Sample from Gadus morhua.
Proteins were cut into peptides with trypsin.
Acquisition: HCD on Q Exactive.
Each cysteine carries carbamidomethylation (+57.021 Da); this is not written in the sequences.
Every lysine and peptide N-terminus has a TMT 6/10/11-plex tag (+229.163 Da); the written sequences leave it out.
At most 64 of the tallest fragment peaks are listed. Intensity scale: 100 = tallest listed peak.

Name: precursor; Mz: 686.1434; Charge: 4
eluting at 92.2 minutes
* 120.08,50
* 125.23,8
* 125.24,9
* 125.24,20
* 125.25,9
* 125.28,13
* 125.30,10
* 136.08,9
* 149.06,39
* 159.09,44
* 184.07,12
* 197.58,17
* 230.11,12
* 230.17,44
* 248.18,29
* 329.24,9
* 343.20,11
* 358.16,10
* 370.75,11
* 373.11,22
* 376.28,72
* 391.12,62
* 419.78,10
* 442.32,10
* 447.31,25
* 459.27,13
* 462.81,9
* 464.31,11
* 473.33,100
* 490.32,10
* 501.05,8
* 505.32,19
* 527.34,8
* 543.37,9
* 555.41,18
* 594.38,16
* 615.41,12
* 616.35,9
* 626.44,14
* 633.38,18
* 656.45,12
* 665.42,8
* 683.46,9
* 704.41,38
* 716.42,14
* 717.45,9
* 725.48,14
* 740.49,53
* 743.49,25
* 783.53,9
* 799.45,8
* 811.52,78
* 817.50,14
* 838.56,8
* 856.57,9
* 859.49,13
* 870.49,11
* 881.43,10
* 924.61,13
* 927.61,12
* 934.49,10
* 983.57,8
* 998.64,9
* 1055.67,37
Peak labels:
473.33 → y_2
811.52 → b_7
376.28 → y_1
740.49 → b_6
230.17 → tag ion
555.41 → b_3
626.44 → b_4
716.42 → y_4
924.61 → b_8
230.11 → SAA internal
870.49 → y_6-64
343.20 → AISA internal
442.32 → b_2
934.49 → y_6
358.16 → LED internal
783.53 → a_7
683.46 → b_5
329.24 → b_1
616.35 → y_9(2+)
799.45 → y_5-64
983.57 → y_7-64
Possible identities: {"VLLAGGALEDAISAAIIAM[+15.9949]NEPK": "99%"}
Modified residues: oxidation on M19; Formula: C116[13C]8H211N27[15N]2O37S; Theoretical neutral mass: 2740.5450 Da; Precursor mass error: -0.2 ppm; Intensity explained: 41%; Backbone bonds with an ion: 13 of 22; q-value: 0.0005; Protein: Heterochromatin protein 1-binding protein 3 (HP1BP3, A0A8C5CU76); Taxon: Gadus morhua; Neutral mass: 2740.544 Da; Order not fixed by the main ion series: E9-A14, A15-I17, A18-M19, N20-E21